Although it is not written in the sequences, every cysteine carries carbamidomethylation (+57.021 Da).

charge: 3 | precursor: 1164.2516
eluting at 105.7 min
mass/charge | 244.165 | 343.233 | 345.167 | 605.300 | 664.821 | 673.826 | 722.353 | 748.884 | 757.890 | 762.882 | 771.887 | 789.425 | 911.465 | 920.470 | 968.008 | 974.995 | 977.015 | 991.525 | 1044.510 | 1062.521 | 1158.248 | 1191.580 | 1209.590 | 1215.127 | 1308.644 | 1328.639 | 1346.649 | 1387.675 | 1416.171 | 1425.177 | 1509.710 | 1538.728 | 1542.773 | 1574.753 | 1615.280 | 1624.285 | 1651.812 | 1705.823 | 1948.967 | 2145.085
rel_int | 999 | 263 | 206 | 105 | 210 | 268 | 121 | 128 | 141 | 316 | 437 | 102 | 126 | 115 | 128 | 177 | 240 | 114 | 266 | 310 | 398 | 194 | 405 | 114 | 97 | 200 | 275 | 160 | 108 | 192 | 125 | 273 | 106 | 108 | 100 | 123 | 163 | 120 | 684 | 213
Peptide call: HPQELLASADFHPVPSIIGFNNDEYGWIVPK
Match confidence: 90%
Mods: none
Chemical formula: C163H236N40O46
Bond coverage: 13 of 30
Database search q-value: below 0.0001
Taxon: Mus musculus
Measured neutral mass: 3489.733 Da
Annotation:
244.17 y2
1948.97 y17
771.89 b14++
1209.59 b11
1158.25 precursor-H2O+++
762.88 b14-H2O++
1062.52 b10
1346.65 b12
1538.73 y13
673.83 b12++
1044.51 b10-H2O
343.23 y3
977.02 b18++
2145.09 y19
664.82 b12-H2O++
345.17 b3-H2O
1328.64 b12-H2O
1191.58 b11-H2O
1425.18 b26++
975.00 y17++
1651.81 y14
1387.68 b25-H2O++
968.01 b18-H2O++
911.47 b17-H2O++
1509.71 b27-NH3++
1624.29 b29++
722.35 b13++
920.47 b17++
1215.13 y21++
991.53 y8
1416.17 b26-H2O++
1574.75 b28++
1542.77 b14
605.30 b5
789.43 b7
1615.28 b29-H2O++

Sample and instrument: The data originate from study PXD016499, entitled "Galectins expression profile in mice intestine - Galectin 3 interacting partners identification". The sample analysed here came from Mus musculus. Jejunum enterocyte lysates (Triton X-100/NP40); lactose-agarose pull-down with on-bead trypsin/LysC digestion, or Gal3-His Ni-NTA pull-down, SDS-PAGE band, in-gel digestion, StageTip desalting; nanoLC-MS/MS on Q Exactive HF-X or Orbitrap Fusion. Recorded for this sample: strain: C57BL/6; material: jejunum enterocytes. Protein digestion was performed with trypsin. Fragmented by HCD.